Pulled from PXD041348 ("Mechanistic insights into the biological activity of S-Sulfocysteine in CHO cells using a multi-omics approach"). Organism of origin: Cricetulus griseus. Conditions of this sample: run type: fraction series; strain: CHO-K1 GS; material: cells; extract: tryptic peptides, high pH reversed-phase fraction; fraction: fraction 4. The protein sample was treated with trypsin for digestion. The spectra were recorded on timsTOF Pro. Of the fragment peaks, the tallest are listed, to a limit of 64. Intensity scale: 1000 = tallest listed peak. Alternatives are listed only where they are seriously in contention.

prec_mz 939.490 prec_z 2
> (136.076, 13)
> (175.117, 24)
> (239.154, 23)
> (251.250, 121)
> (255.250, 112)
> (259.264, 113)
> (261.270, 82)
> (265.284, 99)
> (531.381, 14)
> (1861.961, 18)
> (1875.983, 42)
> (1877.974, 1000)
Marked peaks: 136.076 -> imm Y | 175.117 -> y1 | 531.381 -> b2 | 1877.974 -> prec
Plausible peptides:
1. [TMTpro]-LLTSYGFIQC[Carbamidomethyl]SER (possible, 60%)
Measured neutral mass: 1876.965 Da